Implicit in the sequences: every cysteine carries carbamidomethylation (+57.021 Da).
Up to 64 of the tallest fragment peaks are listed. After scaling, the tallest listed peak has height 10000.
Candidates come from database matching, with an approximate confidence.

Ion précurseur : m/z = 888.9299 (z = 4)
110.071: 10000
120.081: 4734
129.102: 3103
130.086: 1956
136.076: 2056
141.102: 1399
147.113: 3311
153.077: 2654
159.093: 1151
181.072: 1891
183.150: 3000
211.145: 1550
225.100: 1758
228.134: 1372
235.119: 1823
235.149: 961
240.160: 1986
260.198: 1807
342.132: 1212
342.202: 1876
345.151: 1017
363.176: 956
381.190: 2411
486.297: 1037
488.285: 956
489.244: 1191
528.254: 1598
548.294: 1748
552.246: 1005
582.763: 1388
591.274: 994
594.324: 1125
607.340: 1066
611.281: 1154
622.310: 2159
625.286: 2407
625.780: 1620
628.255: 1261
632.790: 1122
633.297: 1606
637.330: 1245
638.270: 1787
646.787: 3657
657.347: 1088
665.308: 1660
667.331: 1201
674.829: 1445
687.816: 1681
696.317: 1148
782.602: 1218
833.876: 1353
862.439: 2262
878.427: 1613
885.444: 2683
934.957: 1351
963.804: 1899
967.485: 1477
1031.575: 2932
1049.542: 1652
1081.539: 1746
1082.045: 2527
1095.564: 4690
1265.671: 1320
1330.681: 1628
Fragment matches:
y_1 147.113
y_2 260.198
y_5 607.340
y_7 885.444
y_9 1095.564
y_9²⁺ 548.294
y_18²⁺ 1081.539
b_1 181.072
b_3 381.190
b_4 528.254
b_5 665.308
b_10²⁺ 582.763
b_11²⁺ 646.787
b_12²⁺ 696.317
b_14²⁺ 833.876
y_1-H2O 129.102
y_1-NH3 130.086
y_9-CH4SO 1031.575
y_16-H2O²⁺ 934.957
y_18-CH4SO²⁺ 1049.542
b_3-H2O 363.176
b_11-NH3²⁺ 638.270
b_12-NH3²⁺ 687.816
a_1 153.077
int. PL-CO 183.150
int. PL 211.145
int. SH 225.100
int. QV 228.134
int. HP 235.119
int. PED 342.132
int. PEDTGQ 628.255
H immonium 110.071
F immonium 120.081
Y immonium 136.076
y_18²⁺ iso1 1082.045
Interpretation: (carb)-HSLFHPEDTGQVFQVSHSFPHPLYDM(ox)SLLK 0.35
Measured neutral mass: 3551.690 Da

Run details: The sample material stems from Homo sapiens. Sample conditions: material: urine; method: Orbitrap Exploris 480, FAIMS 3 compensation voltages, 180 min gradient. Proteolysis: trypsin. Precursors were fragmented using HCD.